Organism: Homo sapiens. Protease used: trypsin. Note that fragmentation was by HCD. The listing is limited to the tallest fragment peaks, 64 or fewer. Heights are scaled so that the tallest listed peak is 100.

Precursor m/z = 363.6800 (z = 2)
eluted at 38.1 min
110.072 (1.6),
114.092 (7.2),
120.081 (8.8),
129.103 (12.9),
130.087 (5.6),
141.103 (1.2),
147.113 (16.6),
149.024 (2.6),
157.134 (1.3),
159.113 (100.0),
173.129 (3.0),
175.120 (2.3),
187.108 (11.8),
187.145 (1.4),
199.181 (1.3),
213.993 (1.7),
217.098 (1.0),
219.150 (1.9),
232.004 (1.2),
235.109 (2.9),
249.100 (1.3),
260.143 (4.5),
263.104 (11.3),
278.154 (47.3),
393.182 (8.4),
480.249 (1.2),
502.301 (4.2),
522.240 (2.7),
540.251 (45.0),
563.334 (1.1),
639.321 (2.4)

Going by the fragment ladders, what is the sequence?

Since the precursor at m/z 363.6800 has charge 2+, its neutral mass is 725.345 Da.

Beginning at water plus a proton (19.018), read the y ions from the C-terminus:
y1 147.113: +128.095 = K
y2 278.154: +131.041 = M
y3 393.182: +115.028 = D
y4 540.251: +147.069 = F
y5 639.321: +99.070 = V
From the end of the y ladder to the whole peptide (MH+): 87.03 = S

Result: SVFDMK, 725.342 Da (calculated).

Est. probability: 0.99
Peak identities:
| m/z | ion |
|---|---|
| 120.08 | imm F |
| 129.10 | y1-18 |
| 130.09 | y1-17 |
| 147.11 | y1 |
| 159.11 | a2 |
| 187.11 | b2 |
| 235.11 | internal FD-28 |
| 260.14 | y2-18 |
| 263.10 | internal FD |
| 278.15 | y2 |
| 393.18 | y3 |
| 522.24 | y4-18 |
| 540.25 | y4 |
| 639.32 | y5 |